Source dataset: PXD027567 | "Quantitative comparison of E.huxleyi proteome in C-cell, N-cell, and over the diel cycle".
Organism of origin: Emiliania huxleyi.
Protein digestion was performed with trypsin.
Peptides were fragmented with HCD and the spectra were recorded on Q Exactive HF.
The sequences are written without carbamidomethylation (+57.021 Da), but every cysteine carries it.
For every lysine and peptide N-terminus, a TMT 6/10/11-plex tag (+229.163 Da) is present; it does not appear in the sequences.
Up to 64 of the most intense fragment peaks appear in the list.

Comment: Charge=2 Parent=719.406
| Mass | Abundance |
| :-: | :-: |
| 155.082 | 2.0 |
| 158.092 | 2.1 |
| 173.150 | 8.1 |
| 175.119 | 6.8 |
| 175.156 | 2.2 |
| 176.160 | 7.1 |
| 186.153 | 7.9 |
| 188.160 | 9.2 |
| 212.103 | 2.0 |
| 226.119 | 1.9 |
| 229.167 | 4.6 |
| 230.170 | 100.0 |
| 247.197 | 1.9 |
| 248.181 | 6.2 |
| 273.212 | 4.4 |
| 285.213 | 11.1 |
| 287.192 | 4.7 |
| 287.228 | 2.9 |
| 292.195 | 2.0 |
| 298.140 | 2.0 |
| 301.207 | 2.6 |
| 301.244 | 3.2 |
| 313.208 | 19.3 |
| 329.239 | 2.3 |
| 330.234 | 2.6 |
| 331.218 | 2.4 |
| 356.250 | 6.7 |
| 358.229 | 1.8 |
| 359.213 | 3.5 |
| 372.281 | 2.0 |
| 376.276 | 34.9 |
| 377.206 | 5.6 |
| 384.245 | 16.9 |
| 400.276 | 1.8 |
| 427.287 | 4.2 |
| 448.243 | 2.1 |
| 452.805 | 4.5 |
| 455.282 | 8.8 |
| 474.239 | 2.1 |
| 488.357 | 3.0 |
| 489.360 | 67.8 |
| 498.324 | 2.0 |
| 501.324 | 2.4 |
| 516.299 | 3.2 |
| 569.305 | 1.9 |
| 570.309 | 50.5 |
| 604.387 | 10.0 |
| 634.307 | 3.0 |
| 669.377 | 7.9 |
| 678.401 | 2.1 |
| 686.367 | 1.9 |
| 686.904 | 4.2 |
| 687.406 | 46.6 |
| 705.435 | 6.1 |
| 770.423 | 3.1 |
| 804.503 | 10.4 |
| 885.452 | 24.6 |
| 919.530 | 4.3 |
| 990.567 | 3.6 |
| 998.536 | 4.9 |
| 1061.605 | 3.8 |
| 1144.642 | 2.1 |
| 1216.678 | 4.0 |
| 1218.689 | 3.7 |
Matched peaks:
230.170 whole tag
376.276 y_1
377.206 b_1
384.245 b_2-CH4SO
448.243 b_2
455.282 b_3-CH4SO
489.360 y_2
570.309 b_4-CH4SO
604.387 y_3
634.307 b_4
669.377 b_5-CH4SO
687.406 p-CH4SO++
705.435 y_4
770.423 b_6-CH4SO
804.503 y_5
885.452 b_7-CH4SO
919.530 y_6
990.567 y_7
998.536 b_8-CH4SO
1061.605 y_8
Putative IDs:
- M[Oxidation]AADVTDLK, probability 99%
Calculated monoisotopic mass: 1436.7951 Da; Explained intensity: 70%; Bond coverage: 8 of 8; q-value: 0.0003; Order taken from the database: none